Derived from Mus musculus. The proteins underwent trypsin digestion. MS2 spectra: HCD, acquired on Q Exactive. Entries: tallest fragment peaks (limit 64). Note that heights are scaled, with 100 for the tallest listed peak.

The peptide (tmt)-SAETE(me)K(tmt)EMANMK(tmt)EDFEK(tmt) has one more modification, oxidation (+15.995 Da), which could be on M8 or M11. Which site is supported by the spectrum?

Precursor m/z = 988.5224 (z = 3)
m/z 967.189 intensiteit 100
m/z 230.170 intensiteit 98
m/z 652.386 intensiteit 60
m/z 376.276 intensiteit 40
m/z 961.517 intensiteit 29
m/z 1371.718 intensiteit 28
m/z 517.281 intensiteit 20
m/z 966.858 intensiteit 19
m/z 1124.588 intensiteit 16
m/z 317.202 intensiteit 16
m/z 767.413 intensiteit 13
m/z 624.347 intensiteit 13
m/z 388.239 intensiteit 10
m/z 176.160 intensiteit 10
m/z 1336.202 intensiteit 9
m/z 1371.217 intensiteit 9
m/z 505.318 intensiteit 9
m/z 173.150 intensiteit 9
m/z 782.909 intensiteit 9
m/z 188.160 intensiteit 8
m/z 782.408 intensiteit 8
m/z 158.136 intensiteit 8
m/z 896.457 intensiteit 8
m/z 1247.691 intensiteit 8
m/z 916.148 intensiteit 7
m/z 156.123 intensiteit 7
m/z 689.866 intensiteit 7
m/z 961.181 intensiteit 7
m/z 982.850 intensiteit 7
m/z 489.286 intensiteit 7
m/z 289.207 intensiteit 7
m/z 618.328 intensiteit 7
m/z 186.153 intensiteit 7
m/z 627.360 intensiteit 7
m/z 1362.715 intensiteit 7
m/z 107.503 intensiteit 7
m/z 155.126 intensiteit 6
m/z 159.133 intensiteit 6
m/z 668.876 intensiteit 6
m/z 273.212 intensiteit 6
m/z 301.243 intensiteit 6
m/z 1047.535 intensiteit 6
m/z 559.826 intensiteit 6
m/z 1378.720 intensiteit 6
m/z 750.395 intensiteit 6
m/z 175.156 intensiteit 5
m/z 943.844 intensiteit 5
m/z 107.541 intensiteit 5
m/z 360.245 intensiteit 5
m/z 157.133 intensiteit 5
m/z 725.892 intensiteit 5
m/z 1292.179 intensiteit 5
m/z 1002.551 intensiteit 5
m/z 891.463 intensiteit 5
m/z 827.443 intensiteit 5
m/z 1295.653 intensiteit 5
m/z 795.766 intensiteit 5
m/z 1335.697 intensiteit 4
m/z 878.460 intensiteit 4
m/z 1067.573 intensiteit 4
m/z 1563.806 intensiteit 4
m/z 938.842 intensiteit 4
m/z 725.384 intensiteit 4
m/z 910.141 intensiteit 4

Ion evidence (b8^2 at 689.866, b10^2 at 782.408 and b8 at 1378.720) fits M11, not M8. So it is M11: (tmt)-SAETE(me)K(tmt)EMANM(ox)K(tmt)EDFEK(tmt).

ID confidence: very likely, 85%
Competing matches: (tmt)-SAETEK(tmt)E(me)MANM(ox)K(tmt)EDFEK(tmt), long shot, 5%
Labelled peaks (first sequence): whole tag = 230.170; a1 = 289.207; b1 = 317.202; a2 = 360.245; y1 = 376.276; b2 = 388.239; a3 = 489.286; y2 = 505.318; b3 = 517.281; b6^2 = 559.826; b4 = 618.328; b7^2 = 624.347; y6^2 = 627.360; y3 = 652.386; b8^2 = 689.866; b9^2 = 725.384; b9^2 13C = 725.892; y4 = 767.413; b10^2 = 782.408; b10^2 13C = 782.909; y5 = 896.457; prec-CH4SO^3 = 967.189; prec-NH3^3 = 982.850; b7 = 1247.691; b8 = 1378.720; b10 = 1563.806